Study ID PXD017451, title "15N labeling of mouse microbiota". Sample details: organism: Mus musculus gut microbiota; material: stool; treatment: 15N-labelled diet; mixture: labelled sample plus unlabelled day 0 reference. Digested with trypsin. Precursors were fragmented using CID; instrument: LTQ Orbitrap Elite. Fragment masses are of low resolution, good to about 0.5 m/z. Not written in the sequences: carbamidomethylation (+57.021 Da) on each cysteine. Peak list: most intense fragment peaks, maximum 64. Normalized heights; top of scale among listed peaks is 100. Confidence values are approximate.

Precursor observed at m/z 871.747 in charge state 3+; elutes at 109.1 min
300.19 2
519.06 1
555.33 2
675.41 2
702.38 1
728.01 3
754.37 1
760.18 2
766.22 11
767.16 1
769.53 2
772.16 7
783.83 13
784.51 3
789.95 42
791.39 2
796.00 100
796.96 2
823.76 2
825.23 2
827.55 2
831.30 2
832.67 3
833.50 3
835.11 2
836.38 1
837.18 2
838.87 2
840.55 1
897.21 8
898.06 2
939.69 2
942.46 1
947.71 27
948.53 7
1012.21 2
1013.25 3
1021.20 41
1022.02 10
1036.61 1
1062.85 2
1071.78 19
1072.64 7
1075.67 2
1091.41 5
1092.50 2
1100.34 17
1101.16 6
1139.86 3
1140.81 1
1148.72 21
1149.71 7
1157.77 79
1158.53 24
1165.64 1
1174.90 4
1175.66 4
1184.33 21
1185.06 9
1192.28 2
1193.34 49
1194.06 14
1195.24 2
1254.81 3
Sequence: DLAN[Deamidated]GTFTEQEIQEFVDHFIMK (confidence 75%); else DLANGTFTEQ[Deamidated]EIQEFVDHFIMK (confidence 5%); else DLANGTFTEQEIQ[Deamidated]EFVDHFIMK (confidence 5%)
Too few site-determining ions to place the modification firmly.
Fragment annotation for the leading candidate:
  832.67 y13++
  897.21 y14++
  947.71 y15++
  1021.20 y16++
  1071.78 y17++
  1100.34 y18++
  1157.77 y19++
  1193.34 y20++
  796.00 y20+++
  766.22 y19-H2O+++
  1184.33 y20-H2O++
  1148.72 y19-H2O++ or y9-NH3+